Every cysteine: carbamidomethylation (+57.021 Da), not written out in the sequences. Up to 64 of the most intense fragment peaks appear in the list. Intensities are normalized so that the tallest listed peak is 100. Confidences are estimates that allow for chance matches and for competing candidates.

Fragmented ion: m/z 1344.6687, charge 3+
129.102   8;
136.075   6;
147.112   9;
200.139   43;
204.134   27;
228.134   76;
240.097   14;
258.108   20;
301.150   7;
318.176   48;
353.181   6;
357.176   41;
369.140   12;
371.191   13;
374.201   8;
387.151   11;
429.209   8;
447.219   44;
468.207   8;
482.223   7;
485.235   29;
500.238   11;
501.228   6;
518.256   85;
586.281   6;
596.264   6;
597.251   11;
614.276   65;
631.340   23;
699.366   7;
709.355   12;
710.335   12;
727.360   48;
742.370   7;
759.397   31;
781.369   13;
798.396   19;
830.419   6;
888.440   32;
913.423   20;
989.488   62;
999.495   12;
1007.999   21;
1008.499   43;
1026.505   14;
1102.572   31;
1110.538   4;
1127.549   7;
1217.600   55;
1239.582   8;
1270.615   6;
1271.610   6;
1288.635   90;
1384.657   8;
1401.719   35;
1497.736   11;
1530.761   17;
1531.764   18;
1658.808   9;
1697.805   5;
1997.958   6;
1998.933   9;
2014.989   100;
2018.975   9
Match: AYEEALDQLETVKRENKNLEQEIADLTEQIAENGK
Confidence: 90%
Other contenders: n/a
Mods: none
Mass error: -3.2 ppm
Matched intensity: 76%
Source protein: Myosin-3 (MYH3, P11055)
Position in protein: 1488-1522
Organism: Homo sapiens
Observed mass: 4030.984 Da
Residues whose order the peaks leave open: A1-K17, N18-E20
Marked peaks: 129.102 [y1-18]; 136.075 [immonium Y]; 147.112 [y1]; 200.139 [int. NL-28]; 204.134 [y2]; 228.134 [int. NL]; 240.097 [int. EQ-18]; 258.108 [int. EQ]; 301.150 [y3-17]; 318.176 [y3]; 353.181 [int. QLE-18]; 357.176 [int. LDQ]; 369.140 [int. EQE-18]; 371.191 [int. QLE]; 387.151 [int. EQE]; 429.209 [y4-18]; 447.219 [y4]; 485.235 [int. NLEQ]; 501.228 [y5-17]; 518.256 [y5]; 631.340 [y6]; 742.370 [y7-17]; 759.397 [y7]; 888.440 [y8]; 989.488 [y9]; 1007.999 [y18^2]; 1008.499 [y18^2 13C]; 1102.572 [y10]; 1217.600 [y11]; 1270.615 [y12-18]; 1271.610 [y12-17]; 1288.635 [y12]; 1401.719 [y13]; 1530.761 [y14]; 1531.764 [y14 13C]; 1658.808 [y15]; 1997.958 [y18-17]; 2014.989 [y18]

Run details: Sample: Homo sapiens. Recorded for this sample: method: strong cation exchange fractionation; extract: strong cation exchange peptide fraction; fraction: SCX fraction 5. The experiment used HCD for fragmentation.